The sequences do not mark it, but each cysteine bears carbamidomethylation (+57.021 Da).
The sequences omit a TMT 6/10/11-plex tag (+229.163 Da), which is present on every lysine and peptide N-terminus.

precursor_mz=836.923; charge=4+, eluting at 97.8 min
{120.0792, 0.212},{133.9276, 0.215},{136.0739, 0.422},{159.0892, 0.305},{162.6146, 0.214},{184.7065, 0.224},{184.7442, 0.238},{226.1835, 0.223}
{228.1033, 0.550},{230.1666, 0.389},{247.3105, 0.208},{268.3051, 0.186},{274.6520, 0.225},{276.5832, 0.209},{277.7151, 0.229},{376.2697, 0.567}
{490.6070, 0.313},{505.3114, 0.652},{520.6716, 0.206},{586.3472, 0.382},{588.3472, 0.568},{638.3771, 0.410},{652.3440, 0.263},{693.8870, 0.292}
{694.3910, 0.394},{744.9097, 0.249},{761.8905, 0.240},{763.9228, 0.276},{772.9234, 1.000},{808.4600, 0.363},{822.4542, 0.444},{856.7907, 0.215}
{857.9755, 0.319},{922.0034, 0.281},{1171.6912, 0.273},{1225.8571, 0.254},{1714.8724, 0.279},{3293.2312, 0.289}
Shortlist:
  SLRLPFLDSQTGVAQNNCYIWM[Oxidation]EK (fairly high, 90%)
Elemental formula: C143[13C]8H236N36[15N]2O43S2
Matched intensity: 56%
Cleavages seen: 9 of 23
Protein match: Zinc finger protein neuro-d4 (Dpf1, Q9QX66)
Location: 35-58
Taxon: Mus musculus
Peak identities:
- y1, 376.2697
- y2, 505.3114
- y3, 652.3440
- b8, 1171.6912
- b8++, 586.3472
- b10++, 693.8870
- b12++, 772.9234
- b13++, 822.4542
- b14++, 857.9755
- b15++, 922.0034
- y3-CH4SO, 588.3472
- b12-H2O++, 763.9228
- F immonium, 120.0792
- Y immonium, 136.0739
- W immonium, 159.0892
- tag ion, 230.1666
- b10++ isotope, 694.3910

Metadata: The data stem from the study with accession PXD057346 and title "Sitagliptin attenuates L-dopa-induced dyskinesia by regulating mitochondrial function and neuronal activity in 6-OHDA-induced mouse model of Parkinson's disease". Species of origin: Mus musculus. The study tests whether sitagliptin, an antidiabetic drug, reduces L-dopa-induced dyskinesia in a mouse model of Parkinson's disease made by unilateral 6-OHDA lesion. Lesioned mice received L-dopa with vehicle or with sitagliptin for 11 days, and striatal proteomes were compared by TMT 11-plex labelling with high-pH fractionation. Sample details: run type: fraction series; material: striatum; mixed conditions: vehicle + L-dopa and sitagliptin + L-dopa; fraction: fraction 01. Proteins were subjected to digestion with trypsin. MS/MS on Orbitrap Exploris 240, fragmentation by HCD.